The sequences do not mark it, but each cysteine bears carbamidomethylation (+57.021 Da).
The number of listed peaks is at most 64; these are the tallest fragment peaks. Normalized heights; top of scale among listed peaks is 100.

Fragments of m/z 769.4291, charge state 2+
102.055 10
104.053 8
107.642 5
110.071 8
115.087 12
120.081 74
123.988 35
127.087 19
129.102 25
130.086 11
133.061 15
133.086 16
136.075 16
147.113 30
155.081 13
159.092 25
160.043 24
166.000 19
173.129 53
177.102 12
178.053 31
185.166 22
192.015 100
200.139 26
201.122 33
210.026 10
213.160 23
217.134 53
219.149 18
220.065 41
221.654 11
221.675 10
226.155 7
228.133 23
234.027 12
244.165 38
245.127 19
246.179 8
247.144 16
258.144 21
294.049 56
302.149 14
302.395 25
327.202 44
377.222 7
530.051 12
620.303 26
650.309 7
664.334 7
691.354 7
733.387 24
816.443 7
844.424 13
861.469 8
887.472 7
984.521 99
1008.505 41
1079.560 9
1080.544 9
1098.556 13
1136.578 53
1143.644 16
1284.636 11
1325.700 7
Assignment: IVNLNPAEIAAAWR - probable
Mods: none | Formula: C70H112N20O19 | Calculated monoisotopic mass: 1536.8413 Da | Precursor error: +1.6 ppm | Cleavages seen: 6 of 13 | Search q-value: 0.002 | Precursor neutral mass: 1536.844 Da
Ion assignments: 816.44 = y(7); 887.47 = y(8); 984.52 = y(9); 1098.56 = y(10); 1325.70 = y(12); 213.16 = b(2); 327.20 = b(3); 1080.54 = y(10)-H2O; 185.17 = a(2); 102.06 = imm E; 159.09 = imm W

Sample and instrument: Peptides were produced with trypsin as the protease. Measured on Orbitrap Fusion. Fragments with a clear isotope pattern were recalculated as singly charged ions.